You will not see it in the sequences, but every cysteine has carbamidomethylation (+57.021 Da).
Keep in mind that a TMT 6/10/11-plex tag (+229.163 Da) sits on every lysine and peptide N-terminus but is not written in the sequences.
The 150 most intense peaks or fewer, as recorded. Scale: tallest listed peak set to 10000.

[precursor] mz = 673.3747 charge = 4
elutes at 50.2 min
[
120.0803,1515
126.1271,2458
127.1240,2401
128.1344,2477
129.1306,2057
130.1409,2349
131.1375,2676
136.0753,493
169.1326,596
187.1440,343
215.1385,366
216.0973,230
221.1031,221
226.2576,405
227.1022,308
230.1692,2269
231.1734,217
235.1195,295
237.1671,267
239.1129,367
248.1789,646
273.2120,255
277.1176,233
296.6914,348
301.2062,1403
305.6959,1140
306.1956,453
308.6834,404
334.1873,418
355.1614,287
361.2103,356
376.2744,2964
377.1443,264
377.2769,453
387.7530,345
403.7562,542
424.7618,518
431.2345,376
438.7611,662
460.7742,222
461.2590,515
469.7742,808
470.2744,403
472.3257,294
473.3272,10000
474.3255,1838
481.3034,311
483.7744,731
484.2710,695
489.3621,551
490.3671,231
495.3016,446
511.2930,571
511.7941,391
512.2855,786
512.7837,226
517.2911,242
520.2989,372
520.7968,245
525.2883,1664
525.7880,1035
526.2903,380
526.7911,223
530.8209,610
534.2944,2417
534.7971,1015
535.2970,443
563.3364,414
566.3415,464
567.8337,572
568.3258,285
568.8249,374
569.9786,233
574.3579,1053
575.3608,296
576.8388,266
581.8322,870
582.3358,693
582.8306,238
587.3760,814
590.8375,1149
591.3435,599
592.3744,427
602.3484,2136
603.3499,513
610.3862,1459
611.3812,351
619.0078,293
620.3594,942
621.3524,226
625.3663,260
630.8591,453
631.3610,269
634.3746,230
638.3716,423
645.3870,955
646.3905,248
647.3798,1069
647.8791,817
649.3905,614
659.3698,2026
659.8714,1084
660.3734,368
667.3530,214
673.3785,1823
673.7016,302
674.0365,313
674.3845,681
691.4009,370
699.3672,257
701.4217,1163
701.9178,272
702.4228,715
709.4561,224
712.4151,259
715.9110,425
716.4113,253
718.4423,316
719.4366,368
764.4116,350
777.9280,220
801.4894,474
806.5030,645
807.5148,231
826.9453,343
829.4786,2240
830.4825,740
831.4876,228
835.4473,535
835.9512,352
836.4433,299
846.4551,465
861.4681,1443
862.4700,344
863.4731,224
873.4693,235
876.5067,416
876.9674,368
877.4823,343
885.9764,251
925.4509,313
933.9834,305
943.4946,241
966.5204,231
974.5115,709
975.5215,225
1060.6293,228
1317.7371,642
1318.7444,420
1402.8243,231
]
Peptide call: MLINQHTLLFGGDTNPVHPK, 99%
Elemental formula: C116[13C]8H198N30[15N]2O32S
Theoretical neutral mass: 2689.4780 Da
Precursor mass error: -3.1 ppm
Backbone bonds with an ion: 16 of 19
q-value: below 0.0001
Taxon: Homo sapiens
Precursor neutral mass: 2689.470 Da
Assignments: {"376.2744": "y1", "473.3272": "y2", "237.1671": "y2^2", "610.3862": "y3", "305.6959": "y3^2", "709.4561": "y4", "806.5030": "y5", "403.7562": "y5^2", "460.7742": "y6^2", "699.3672": "y11^2", "361.2103": "b1", "587.3760": "b3", "701.4217": "b4", "829.4786": "b5", "483.7744": "b6^2", "534.2944": "b7^2", "590.8375": "b8^2", "647.3798": "b9^2", "777.9280": "b12^2", "835.4473": "b13^2", "885.9764": "b14^2", "592.3744": "y3-H2O", "525.2883": "b7-H2O^2", "581.8322": "b8-H2O^2", "638.3716": "b9-H2O^2", "826.9453": "b13-NH3^2", "876.9674": "b14-H2O^2", "933.9834": "b15-H2O^2", "673.3785": "precursor^4", "187.1440": "internal TL-CO", "215.1385": "internal TL", "216.0973": "internal TN", "221.1031": "internal HT-H2O", "235.1195": "internal HP", "239.1129": "internal HT", "334.1873": "internal PVH", "377.1443": "internal FGGD", "120.0803": "immonium F", "230.1692": "cleaved tag", "126.1271": "reporter", "127.1240": "reporter", "128.1344": "reporter", "129.1306": "reporter", "130.1409": "reporter", "131.1375": "reporter", "231.1734": "cleaved tag M+1", "306.1956": "y3^2 M+1", "377.2769": "y1 M+1", "525.7880": "b7-H2O^2 M+1", "526.2903": "b7-H2O^2 M+2", "526.7911": "b7-H2O^2 M+3", "534.7971": "b7^2 M+1", "535.2970": "b7^2 M+2", "582.3358": "b8-H2O^2 M+1", "591.3435": "b8^2 M+1", "647.8791": "b9^2 M+1", "702.4228": "b4 M+1", "830.4825": "b5 M+1", "831.4876": "b5 M+2", "835.9512": "b13^2 M+1"}

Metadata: The sample was prepared from Homo sapiens. The proteins were cleaved with trypsin. The spectra come from Orbitrap Fusion, and fragmentation was by HCD.